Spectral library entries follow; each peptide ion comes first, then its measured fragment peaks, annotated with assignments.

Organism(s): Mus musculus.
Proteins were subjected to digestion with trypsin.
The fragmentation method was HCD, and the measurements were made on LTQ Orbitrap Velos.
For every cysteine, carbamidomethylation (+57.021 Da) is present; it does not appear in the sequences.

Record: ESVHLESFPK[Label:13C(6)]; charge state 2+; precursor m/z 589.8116
102.056 32 a1
102.062 5
110.072 77 imm H
112.087 7
120.081 53 imm F
129.103 23
130.086 6
133.086 20
134.993 9
135.123 49 y1-H2O
136.076 51
136.106 8 y1-NH3
143.118 8
146.063 6
147.113 9
153.133 24 y1
159.092 5
173.093 6
173.129 10
174.058 6
175.119 42
183.149 6
199.071 10 b2-H2O
200.140 6
201.123 17
204.135 6
210.026 5
217.082 9 b2
223.155 18 int. HL-CO
228.133 6
232.175 21 y2-H2O
240.098 6
244.166 7
250.186 100 y2
251.152 8 int. HL
265.120 24
293.114 21
351.204 7
404.226 10
407.207 6
432.239 29 y7 2+
435.199 21 b4-H2O
439.234 18
453.209 11 b4
484.287 10 y4
517.305 7
566.297 10 b5
568.270 7
580.804 18 parent-H2O 2+
614.303 7
645.372 7
672.358 9
726.410 18 y6
746.347 7
758.450 9
764.353 7 b7-H2O
863.469 21 y7
887.496 6
893.432 7
911.419 8 b8-H2O
930.492 9
Reliability: confident

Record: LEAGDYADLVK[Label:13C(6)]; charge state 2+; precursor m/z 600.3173
101.006 6
101.072 8
102.056 24 imm E
103.022 8
110.072 9
116.984 5
120.081 18
129.066 7
129.102 19
130.998 5
133.087 9
134.994 55
135.123 26 y1-H2O
136.076 24 imm Y
136.107 6 y1-NH3
136.990 9
143.118 8
147.113 15
153.133 24 y1
157.134 7
158.092 6
160.043 7
166.965 18
169.098 6
171.114 6
173.129 7
175.119 37
178.053 8
183.149 15
185.165 15
187.145 9
195.077 7
197.130 5
201.124 29
210.026 22
211.145 17
213.159 6
215.139 100 a2
216.099 8
229.118 9
232.170 5
243.134 55 b2
244.093 6 int. AGD
252.203 5 y2
300.206 5
333.189 5
340.200 6
350.133 5 int. DYA
365.286 7 y3
405.744 22
480.318 14 y4
541.350 9
593.217 8
593.325 7
602.331 29
703.378 7
713.436 12
714.417 21 y6
772.467 9
802.437 7
810.481 24
886.455 14 y8
957.501 34 y9
958.491 21
Reliability: confident

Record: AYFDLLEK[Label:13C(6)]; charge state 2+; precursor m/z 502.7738
101.006 3
102.068 2
111.044 3
113.060 5
114.092 2
115.021 3
115.076 2
120.081 22 imm F
131.070 7
133.086 64
134.993 6
135.123 7 y1-H2O
136.065 3
136.076 100 imm Y
145.032 3
148.955 2
149.045 6
151.096 2
153.133 6 y1
158.063 2
160.042 3
164.950 8
166.965 3
166.999 3
167.055 6
174.186 8
174.971 2
175.119 3
177.004 9
177.112 17
192.014 2
199.181 4 int. LL-CO
201.123 3 int. DL-CO
207.113 69 a2
208.976 11
215.139 2 int. LE-CO
227.176 4 int. LL
229.118 3 int. DL
232.959 3
234.992 2
235.108 10 b2
239.096 2
239.147 3
243.134 2 int. LE
246.153 3
250.969 2
263.103 9 int. FD
264.165 12 y2-H2O
282.177 12 y2
299.062 18
310.990 10
341.020 3
344.974 3
359.030 16
375.235 7
376.186 22 int. FDL
395.260 9 y3
415.034 2
486.319 2
488.320 2
508.343 9 y4
575.345 6
623.369 10 y5
770.441 25 y6
Reliability: confident

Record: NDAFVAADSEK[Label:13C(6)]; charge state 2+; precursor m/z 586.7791
120.081 46 imm F
133.086 19
135.123 14 y1-H2O
136.106 11 y1-NH3
153.133 21 y1
166.966 36
171.076 14
184.072 14
184.170 56
188.102 12
202.082 11 a2
202.108 88
213.051 12 b2-NH3
230.077 100 b2
284.086 15 b3-NH3
284.185 34
301.114 84 b3
302.195 33
369.210 31 y3
485.285 20
555.271 18 y5
626.309 76 y6
725.374 40 y7
866.446 13
872.442 48 y8
943.483 16 y9
Reliability: confident